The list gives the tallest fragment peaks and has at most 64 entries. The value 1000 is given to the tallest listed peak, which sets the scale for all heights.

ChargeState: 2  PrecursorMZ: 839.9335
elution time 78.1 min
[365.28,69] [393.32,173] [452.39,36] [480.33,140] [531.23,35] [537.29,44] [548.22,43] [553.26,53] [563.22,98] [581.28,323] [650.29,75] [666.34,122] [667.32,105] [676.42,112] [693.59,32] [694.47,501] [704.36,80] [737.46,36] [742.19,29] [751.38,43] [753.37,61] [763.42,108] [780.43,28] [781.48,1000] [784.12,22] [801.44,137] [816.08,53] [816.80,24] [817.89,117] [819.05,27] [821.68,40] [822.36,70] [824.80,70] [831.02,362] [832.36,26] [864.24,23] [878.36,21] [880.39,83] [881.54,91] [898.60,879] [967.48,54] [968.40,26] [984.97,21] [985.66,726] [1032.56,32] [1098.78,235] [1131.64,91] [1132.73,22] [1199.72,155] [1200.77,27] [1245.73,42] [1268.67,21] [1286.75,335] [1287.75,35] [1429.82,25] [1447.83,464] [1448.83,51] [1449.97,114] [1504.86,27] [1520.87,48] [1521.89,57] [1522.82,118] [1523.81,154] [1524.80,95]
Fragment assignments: 365.28 = a1; 393.32 = b1; 452.39 = a2; 480.33 = b2; 531.23 = y5-17; 548.22 = y5; 581.28 = b3; 666.34 = a4; 676.42 = b4-18; 694.47 = b4; 704.36 = y7; 763.42 = b5-18; 781.48 = b5; 801.44 = y8; 831.02 = prec-18^2+; 881.54 = y9-17; 898.60 = y9; 967.48 = y10-18; 968.40 = y10-18 iso1; 985.66 = y10; 1032.56 = b8; 1098.78 = y11; 1131.64 = b9; 1132.73 = b9 iso1; 1199.72 = y12; 1200.77 = y12 iso1; 1245.73 = b10; 1268.67 = y13-18; 1286.75 = y13; 1287.75 = y13 iso1; 1429.82 = b12-18; 1447.83 = b12; 1448.83 = b12 iso1; 1504.86 = b13
Best match: (tmt)-YSTISPPGVNSDGR (high, 99%)
Molecular formula: C69[13C]4H116N19[15N]O25
Calculated monoisotopic mass: 1677.8525 Da
Matched intensity: 79%
Measured neutral mass: 1677.852 Da

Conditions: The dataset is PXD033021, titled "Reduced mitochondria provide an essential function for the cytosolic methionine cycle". Taxon: Paratrimastix pyriformis. Experimental condition: material: cells; tmt channels: differential centrifugation subcellular fractions (LOPIT). Cleavage enzyme: trypsin. The fragmentation method was CID, and the measurements were made on Orbitrap Fusion. Fragments were measured at unit resolution, so match them within 0.5 m/z.